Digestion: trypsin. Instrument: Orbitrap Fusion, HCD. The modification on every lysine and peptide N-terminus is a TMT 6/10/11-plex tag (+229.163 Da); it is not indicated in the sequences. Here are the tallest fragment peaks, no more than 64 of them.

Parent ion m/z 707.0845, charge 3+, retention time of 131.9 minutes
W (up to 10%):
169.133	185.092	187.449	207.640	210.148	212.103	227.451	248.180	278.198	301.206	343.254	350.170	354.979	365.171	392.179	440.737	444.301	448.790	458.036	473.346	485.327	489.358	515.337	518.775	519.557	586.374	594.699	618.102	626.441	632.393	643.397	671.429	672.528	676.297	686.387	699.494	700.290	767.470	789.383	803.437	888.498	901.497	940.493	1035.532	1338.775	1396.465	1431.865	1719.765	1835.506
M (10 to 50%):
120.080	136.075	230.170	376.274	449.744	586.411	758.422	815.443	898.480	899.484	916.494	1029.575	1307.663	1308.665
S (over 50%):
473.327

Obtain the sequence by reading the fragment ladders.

The precursor's neutral mass is 2118.232 Da, given m/z 707.0845 and charge 3+.

Reading the y ions from the C-terminus, with water plus a proton (19.018) as the start:
y1 376.274: +357.256 = K(+229.16)
y2 473.327: +97.053 = P
y3 586.411: +113.084 = L/I
y4 699.494: +113.083 = L/I
Remainder from the last y ion to MH+: 1419.74 = a gap (residues unknown)

b series from the N-terminal end, starting value H+ (1.007):
b1 343.254: +342.247 = L/I with the terminal +229.16
b2 444.301: +101.047 = T
b3 515.337: +71.036 = A
b4 586.374: +71.037 = A
b5 643.397: +57.023 = G
b6 758.422: +115.025 = D
b7 815.443: +57.021 = G
b8 916.494: +101.051 = T
b9 1029.575: +113.081 = L/I
b11 1307.663: +278.088 = perhaps D + Y, or M + M(+15.99) (order unknown)

The complement of y 699.494 lies 113.09 from b 1307.663: L/I

Result: LTAAGDGTL<gap 278.088>LLLPK, incomplete where a mass is shown. L stands for leucine or isoleucine, which have the same mass.

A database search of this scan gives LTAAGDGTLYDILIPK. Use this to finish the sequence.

The gap of 278.088 is YD, calculated 278.090.
Peptide mass: 2118.234 Da (calculated).

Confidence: very high
Peaks accounted for: y1 376.27 | y2 473.33 | y3 586.41 | y4 699.49 | b1 343.25 | b2 444.30 | b3 515.34 | b4 586.37 | b5 643.40 | b6 758.42 | b7 815.44 | b8 916.49 | b9 1029.58 | b11 1307.66 | b8-H2O 898.48 | a8 888.50 | int(LYD) 392.18 | imm. Y 136.08 | intact tag 230.17 | b8-H2O iso1 899.48 | b11 iso1 1308.67